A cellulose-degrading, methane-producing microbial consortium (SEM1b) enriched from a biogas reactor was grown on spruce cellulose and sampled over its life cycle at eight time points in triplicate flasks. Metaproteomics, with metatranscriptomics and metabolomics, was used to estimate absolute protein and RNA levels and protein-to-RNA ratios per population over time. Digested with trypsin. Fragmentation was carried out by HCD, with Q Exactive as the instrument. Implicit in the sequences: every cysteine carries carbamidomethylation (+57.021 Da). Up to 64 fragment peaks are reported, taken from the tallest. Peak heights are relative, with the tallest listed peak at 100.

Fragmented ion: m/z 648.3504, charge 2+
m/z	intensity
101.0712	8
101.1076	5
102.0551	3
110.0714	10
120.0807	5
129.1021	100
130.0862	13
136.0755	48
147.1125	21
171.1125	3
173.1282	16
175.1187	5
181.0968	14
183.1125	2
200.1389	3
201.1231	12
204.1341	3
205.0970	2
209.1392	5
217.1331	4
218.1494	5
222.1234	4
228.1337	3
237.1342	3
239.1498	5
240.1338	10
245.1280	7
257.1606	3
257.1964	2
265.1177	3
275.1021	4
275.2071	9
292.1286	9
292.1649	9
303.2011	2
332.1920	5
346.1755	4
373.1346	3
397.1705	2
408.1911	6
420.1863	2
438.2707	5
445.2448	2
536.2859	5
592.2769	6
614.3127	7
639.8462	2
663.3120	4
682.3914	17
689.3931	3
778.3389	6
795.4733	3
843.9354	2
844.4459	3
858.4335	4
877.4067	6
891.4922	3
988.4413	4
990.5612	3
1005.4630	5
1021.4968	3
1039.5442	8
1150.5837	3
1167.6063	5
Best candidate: KQDEIPFYKK
Assignment confidence: fairly high
PTMs: none
Chemical formula: C61H94N14O17
Theoretical neutral mass: 1294.6921 Da
Explained intensity: 62%
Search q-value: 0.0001
Source protein: NADH dehydrogenase (Quinone) (Cthe_0429, A3DCI8)
Position in protein: 132-141
Protein's organism: Acetivibrio thermocellus
Precursor neutral mass: 1294.686 Da
Order not shown by the fragments: D3-E4, P6-F7
Peak labels: 147.1125 [y1], 275.2071 [y2], 438.2707 [y3], 682.3914 [y5], 795.4733 [y6], 1039.5442 [y8], 1167.6063 [y9], 257.1606 [b2], 614.3127 [b5], 858.4335 [b7], 1021.4968 [b8], 129.1021 [y1-H2O], 130.0862 [y1-NH3], 257.1964 [y2-H2O], 1150.5837 [y9-NH3], 239.1498 [b2-H2O], 240.1338 [b2-NH3], 101.1076 [a1], 373.1346 [int. QDE], 408.1911 [int. PFY], 536.2859 [int. PFYK], 101.0712 [Imm-Q], 102.0551 [Imm-E], 120.0807 [Imm-F], 136.0755 [Imm-Y]